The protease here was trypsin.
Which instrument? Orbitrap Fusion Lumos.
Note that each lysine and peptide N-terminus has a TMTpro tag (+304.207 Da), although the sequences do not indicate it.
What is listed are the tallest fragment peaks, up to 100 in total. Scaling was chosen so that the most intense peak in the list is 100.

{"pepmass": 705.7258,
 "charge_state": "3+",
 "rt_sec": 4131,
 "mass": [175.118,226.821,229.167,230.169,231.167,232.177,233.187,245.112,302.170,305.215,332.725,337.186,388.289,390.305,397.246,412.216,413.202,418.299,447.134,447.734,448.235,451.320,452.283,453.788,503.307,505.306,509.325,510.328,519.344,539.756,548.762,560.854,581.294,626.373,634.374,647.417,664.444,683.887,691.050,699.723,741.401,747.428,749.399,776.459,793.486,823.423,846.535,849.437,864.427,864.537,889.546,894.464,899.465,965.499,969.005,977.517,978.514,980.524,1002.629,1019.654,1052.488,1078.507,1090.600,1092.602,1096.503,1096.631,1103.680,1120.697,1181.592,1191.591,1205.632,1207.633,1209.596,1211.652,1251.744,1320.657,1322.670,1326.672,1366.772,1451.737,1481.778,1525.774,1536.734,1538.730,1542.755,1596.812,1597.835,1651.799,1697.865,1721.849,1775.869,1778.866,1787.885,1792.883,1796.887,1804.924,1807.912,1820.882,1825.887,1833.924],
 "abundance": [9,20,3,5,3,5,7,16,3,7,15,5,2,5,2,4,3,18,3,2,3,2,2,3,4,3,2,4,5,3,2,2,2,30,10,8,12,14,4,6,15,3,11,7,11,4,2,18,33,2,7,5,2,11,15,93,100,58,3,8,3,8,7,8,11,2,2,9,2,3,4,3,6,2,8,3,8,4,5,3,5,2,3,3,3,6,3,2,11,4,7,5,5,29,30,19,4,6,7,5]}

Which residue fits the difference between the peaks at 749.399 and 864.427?
The gap comes to 115.028. The residue that fits is aspartate (D), residue mass 115.027.

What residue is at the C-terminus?
Residue: arginine (R).

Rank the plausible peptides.
LTDDDMTIIEGKR (99%)

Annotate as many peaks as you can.
  864.427 b5
  626.373 y8++
  849.437 y12++
  418.299 b1
  332.725 y3++
  741.401 y10++
  683.887 y9++
  664.444 y3
  1697.865 y12
  749.399 b4
  1096.503 b7
  793.486 y4
  634.374 b3
  175.118 y1
  1120.697 y7
  1078.507 b7-H2O
  1251.744 y8
  1322.670 b9
  1019.654 y6
  647.417 y3-NH3
  305.215 tag ion
  776.459 y4-NH3
  889.546 y5-NH3
  1596.812 y11
  1209.596 b8
  699.723 precursor-H2O+++
  390.305 a1
  519.344 b2
  1366.772 y9
  1481.778 y10
  510.328 y6++
  447.134 int TDDD
  1451.737 b10
  453.788 y5++
  1191.591 b8-H2O
  1002.629 y6-NH3
  560.854 y7++
  1103.680 y7-NH3
  397.246 y4++

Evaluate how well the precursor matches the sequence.
The calculated m/z is 705.7252, so the error is +0.8 ppm.